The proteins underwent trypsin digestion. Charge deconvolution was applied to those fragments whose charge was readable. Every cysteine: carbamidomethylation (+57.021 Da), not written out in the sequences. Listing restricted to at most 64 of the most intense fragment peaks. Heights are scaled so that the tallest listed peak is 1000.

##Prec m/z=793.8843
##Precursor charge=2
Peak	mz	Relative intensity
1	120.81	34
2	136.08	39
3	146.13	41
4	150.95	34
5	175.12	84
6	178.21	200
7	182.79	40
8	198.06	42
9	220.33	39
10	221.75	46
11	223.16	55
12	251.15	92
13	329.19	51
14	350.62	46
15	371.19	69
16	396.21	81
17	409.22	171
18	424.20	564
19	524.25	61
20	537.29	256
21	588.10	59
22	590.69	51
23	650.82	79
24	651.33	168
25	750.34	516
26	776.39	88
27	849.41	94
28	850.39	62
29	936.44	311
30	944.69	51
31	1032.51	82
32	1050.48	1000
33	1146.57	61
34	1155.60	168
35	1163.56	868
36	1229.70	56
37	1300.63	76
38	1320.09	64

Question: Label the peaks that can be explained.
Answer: [(175.12, "y_1"), (409.22, "y_3"), (524.25, "y_4"), (750.34, "y_6"), (849.41, "y_7"), (936.44, "y_8"), (1050.48, "y_9"), (1163.56, "y_10"), (1300.63, "y_11"), (650.82, "y_11++"), (424.20, "b_3"), (537.29, "b_4"), (651.33, "b_5"), (396.21, "a_3"), (223.16, "int(LH-CO)"), (251.15, "int(LH)"), (136.08, "imm Y")]

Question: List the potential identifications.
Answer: [Acetyl]-MLHLNSVPEDYAR [99%]

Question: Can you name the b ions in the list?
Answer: b3, b4 and b5.

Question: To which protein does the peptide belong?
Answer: Phosphoenolpyruvate carboxykinase [GTP] (LOC113494263, A0A7E5VJ54, Trichoplusia ni), residues 1 to 13.

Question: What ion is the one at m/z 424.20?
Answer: What appears at m/z 424.20 is b_3, namely the first 3 residues (MLH), charge 1+.

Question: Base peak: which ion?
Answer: The identity of the m/z 1050.48 peak is y_9: the last 9 residues (NSVPEDYAR), charge 1+.